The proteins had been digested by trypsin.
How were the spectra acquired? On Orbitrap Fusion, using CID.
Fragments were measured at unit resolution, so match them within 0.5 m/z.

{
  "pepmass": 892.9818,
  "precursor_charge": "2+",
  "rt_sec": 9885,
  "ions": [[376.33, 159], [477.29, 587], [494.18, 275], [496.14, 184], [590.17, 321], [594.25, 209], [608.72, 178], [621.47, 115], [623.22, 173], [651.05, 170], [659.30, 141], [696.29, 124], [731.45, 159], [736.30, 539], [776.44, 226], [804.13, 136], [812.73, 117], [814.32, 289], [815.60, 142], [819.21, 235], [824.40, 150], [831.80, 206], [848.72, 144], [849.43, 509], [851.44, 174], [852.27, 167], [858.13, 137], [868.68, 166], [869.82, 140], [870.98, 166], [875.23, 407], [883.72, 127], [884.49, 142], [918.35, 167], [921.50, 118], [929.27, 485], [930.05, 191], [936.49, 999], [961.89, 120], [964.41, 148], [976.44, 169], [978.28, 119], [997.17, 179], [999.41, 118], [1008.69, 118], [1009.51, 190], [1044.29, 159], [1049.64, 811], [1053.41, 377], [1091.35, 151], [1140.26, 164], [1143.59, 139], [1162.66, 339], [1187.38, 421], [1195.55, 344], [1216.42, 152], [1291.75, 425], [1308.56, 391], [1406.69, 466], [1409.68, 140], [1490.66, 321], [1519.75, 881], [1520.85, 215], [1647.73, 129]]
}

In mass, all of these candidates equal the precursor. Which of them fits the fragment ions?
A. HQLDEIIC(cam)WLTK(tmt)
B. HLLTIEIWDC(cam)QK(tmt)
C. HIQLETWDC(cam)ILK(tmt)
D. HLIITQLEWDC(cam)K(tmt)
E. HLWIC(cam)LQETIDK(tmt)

It is A, HQLDEIIC(cam)WLTK(tmt). Match counts for b and y ions: 20 for A, 4 for B, 6 for C, 8 for D and 4 for E.

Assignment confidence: 0.99
Matched peaks:
376.33	y1
477.29	y2
494.18	b4
590.17	y3
623.22	b5
736.30	b6
776.44	y4
815.60	y11-H2O(2+)
824.40	y11(2+)
849.43	b7
936.49	y5
1009.51	b8
1049.64	y6
1162.66	y7
1195.55	b9
1291.75	y8
1308.56	b10
1406.69	y9
1409.68	b11
1519.75	y10
1520.85	y10 isotope
1647.73	y11